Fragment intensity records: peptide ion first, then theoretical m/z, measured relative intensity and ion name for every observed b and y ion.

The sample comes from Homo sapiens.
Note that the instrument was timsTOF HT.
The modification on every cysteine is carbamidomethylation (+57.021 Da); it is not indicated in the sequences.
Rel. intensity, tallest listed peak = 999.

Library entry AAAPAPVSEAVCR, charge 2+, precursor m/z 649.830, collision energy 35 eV
335.150 | 999 (y2)
505.255 | 428 (y4)
634.298 | 442 (y5)
721.330 | 464 (y6)
820.398 | 535 (y7)
917.451 | 557 (y8)
988.488 | 421 (y9)
1085.541 | 385 (y10)

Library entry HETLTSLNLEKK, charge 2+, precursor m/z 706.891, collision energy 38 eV
267.109 | 899 (b2)
275.208 | 719 (y2)
582.288 | 609 (b5)
631.377 | 619 (y5)
669.320 | 480 (b6)
744.461 | 330 (y6)
782.404 | 579 (b7)
831.493 | 490 (y7)
896.447 | 999 (b8)
932.541 | 689 (y8)
1146.673 | 799 (y10)

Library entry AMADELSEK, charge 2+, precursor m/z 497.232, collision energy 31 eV
363.187 | 563 (y3)
476.271 | 999 (y4)
605.314 | 274 (y5)
720.341 | 718 (y6)
791.378 | 415 (y7)
922.419 | 338 (y8)

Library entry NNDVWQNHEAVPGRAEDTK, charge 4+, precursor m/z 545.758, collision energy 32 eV
248.160 | 762 (y2)
563.267 | 389 (y5)
586.799 | 816 (y11++)
712.350 | 374 (y13++)
776.379 | 907 (y14++)
871.369 | 999 (b7)
873.442 | 297 (y8)
972.511 | 336 (y9)
1172.591 | 336 (y11)

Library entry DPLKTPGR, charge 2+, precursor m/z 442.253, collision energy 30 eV
213.087 | 426 (b2)
329.193 | 279 (y3)
430.241 | 249 (y4)
558.336 | 583 (y5)
671.420 | 999 (y6)
768.473 | 188 (y7)

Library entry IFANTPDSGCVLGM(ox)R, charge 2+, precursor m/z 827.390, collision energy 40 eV
261.160 | 687 (b2)
332.197 | 295 (b3)
379.176 | 698 (y3)
492.260 | 166 (y4)
547.287 | 349 (b5)
591.328 | 403 (y5)
751.359 | 408 (y6)
808.380 | 258 (y7)
846.399 | 188 (b8)
895.412 | 215 (y8)
1010.439 | 682 (y9)
1063.451 | 274 (b10)
1107.492 | 258 (y10)
1208.540 | 999 (y11)
1322.583 | 279 (y12)
1393.620 | 247 (y13)

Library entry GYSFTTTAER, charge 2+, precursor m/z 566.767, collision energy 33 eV
221.092 | 229 (b2)
304.162 | 25 (y2)
308.124 | 257 (b3)
375.199 | 146 (y3)
455.193 | 40 (b4)
476.246 | 190 (y4)
556.240 | 87 (b5)
577.294 | 776 (y5)
657.288 | 49 (b6)
678.342 | 999 (y6)
825.410 | 480 (y7)
912.442 | 46 (y8)
1075.505 | 27 (y9)

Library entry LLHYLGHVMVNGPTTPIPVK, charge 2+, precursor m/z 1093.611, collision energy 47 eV
343.234 | 430 (y3)
364.234 | 287 (b3)
527.298 | 999 (b4)
640.382 | 255 (b5)
654.419 | 385 (y6)
697.403 | 179 (b6)
834.462 | 269 (b7)
852.519 | 211 (y8)
909.540 | 412 (y9)
933.531 | 663 (b8)
1023.583 | 103 (y10)
1064.571 | 170 (b9)
1253.692 | 220 (y12)

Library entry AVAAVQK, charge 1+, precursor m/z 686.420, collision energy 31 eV
275.171 | 853 (y2)
313.187 | 804 (b4)
374.240 | 999 (y3)
412.255 | 554 (b5)
445.277 | 329 (y4)
540.314 | 225 (b6)

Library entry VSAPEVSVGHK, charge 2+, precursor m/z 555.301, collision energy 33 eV
440.262 | 495 (y4)
527.294 | 623 (y5)
626.362 | 669 (y6)
755.405 | 843 (y7)
852.457 | 632 (y8)
923.495 | 522 (y9)
1010.527 | 999 (y10)

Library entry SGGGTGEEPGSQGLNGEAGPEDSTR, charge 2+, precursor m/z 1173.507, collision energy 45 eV
546.215 | 179 (b7)
675.258 | 999 (b8)
704.321 | 277 (y6)
761.342 | 502 (y7)
832.380 | 410 (y8)
1214.528 | 300 (b14)
1430.651 | 225 (y14)

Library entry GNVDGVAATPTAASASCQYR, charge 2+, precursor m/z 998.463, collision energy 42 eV
443.188 | 461 (b5)
542.257 | 528 (b6)
613.294 | 653 (b7)
684.331 | 999 (b8)
713.304 | 643 (y5)
785.379 | 903 (b9)
871.373 | 701 (y7)
942.410 | 807 (y8)
1013.447 | 413 (y9)
1054.516 | 317 (b12)
1125.553 | 307 (b13)
1211.547 | 643 (y11)
1283.623 | 423 (b15)
1312.595 | 759 (y12)
1454.669 | 298 (y14)

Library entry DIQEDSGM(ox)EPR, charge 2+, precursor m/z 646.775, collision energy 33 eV
272.172 | 496 (y2)
357.177 | 915 (b3)
401.214 | 887 (y3)
486.219 | 657 (b4)
548.250 | 293 (y4)
601.246 | 636 (b5)
605.271 | 999 (y5)
688.278 | 433 (b6)
692.303 | 384 (y6)
807.330 | 615 (y7)
936.373 | 391 (y8)
1064.431 | 552 (y9)